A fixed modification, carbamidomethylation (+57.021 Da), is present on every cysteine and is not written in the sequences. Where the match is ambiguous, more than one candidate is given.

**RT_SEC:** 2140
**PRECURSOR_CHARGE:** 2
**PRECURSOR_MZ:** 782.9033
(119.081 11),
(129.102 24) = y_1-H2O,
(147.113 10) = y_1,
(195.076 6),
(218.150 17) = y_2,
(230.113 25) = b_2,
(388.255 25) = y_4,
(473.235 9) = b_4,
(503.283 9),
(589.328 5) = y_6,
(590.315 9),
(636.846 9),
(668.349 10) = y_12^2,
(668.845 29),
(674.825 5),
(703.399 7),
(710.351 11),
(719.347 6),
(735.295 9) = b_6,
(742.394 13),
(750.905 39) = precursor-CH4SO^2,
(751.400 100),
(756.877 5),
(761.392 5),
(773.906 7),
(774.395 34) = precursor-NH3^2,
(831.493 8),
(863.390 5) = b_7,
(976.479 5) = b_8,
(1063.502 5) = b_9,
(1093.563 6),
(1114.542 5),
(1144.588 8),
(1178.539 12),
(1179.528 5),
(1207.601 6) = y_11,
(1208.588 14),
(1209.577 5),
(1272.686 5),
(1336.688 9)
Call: TQKDM[Oxidation]DKLSNGLAK (prob. 99%)
Mods: oxidation on M5
Error: -0.4 ppm
Cleavages seen: 10 of 13
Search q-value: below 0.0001
Order not shown by the fragments: T1-Q2, M5-D6, G11-L12

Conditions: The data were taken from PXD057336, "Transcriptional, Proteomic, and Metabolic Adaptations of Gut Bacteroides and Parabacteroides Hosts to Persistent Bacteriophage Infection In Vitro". Protease: trypsin. MS instrument: Orbitrap Exploris 480 | fragmentation: HCD.